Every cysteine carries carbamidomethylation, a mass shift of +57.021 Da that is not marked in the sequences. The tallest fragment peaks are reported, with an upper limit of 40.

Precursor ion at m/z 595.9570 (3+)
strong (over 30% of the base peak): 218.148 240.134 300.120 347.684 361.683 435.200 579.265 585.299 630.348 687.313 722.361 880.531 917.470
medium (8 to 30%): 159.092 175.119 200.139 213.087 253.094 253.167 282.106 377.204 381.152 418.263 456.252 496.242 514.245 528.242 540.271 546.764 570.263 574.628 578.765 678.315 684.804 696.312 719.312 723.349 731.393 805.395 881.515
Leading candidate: IRGEEHM[Oxidation]WTPDSIAK
Posterior probability: 99%
Molecular formula: C77H120N22O25S; Precursor error: -1.3 ppm; Matched intensity: 66%; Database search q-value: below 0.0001; Order not shown by the fragments: I1-E4, P10-D11, S12-I13, A14-K15
Fragment assignments:
  159.092 imm. W
  200.139 y2-H2O+
  213.087 int. PD
  218.148 y2+
  253.167 b2-NH3+
  282.106 int. PDS-H2O
  300.120 int. PDS
  361.683 b6++
  418.263 y4+
  435.200 b7++
  456.252 b4+
  528.242 b8++
  574.628 parent-CH4SO+++
  578.765 b9++
  579.265 b9++ isotope
  585.299 b5+
  630.348 y6+
  684.804 b11++
  719.312 b12-H2O++
  722.361 b6+
  731.393 y7+
  805.395 b7-CH4SO+
  917.470 y8+

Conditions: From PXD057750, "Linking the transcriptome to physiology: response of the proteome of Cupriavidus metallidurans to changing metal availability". The sample originates from Cupriavidus metallidurans CH34. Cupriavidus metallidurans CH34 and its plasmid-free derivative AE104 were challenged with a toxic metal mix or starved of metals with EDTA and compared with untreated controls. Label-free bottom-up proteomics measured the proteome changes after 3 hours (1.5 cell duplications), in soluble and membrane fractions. The sample: medium: Tris-buffered mineral salt medium with sodium gluconate. Digestion protease: trypsin. Run on Orbitrap Exploris 480, fragmented with HCD.